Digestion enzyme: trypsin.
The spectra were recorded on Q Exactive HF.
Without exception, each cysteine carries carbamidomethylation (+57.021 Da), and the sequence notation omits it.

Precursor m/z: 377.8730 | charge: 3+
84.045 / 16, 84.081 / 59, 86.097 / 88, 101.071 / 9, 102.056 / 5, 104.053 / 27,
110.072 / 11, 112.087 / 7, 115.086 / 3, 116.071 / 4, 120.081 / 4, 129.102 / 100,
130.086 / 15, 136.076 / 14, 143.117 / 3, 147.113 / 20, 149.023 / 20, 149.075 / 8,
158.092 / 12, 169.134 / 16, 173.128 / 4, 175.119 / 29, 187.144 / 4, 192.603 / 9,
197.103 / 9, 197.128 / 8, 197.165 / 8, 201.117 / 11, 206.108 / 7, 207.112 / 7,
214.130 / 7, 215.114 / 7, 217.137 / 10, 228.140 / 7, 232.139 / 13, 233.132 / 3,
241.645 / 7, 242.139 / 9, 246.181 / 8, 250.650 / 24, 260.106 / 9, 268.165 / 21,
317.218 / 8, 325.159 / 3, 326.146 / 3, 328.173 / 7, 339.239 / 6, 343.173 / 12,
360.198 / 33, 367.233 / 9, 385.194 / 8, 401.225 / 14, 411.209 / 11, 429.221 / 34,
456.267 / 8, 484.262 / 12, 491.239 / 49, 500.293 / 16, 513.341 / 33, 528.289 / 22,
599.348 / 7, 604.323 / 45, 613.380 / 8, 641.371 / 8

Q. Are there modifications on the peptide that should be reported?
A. None.

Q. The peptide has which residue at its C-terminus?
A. Arginine, i.e. R.

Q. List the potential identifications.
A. GRNTVLMQGR [very high]

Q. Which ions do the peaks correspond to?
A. 84.045 (immonium Q-17); 86.097 (immonium L/I); 101.071 (immonium Q); 104.053 (immonium M); 112.087 (immonium R-17); 158.092 (y1-17); 175.119 (y1); 197.103 (b2-17); 206.108 (b4-18^2); 214.130 (b2); 215.114 (b4^2); 232.139 (y2); 260.106 (int. MQ); 328.173 (b3); 343.173 (y3-17); 360.198 (y3); 401.225 (a4); 411.209 (b4-18); 429.221 (b4); 491.239 (y4); 500.293 (a5); 528.289 (b5); 604.323 (y5); 613.380 (a6); 641.371 (b6)

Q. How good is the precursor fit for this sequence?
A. The m/z should be 377.8732 in theory, so the error is -0.6 ppm.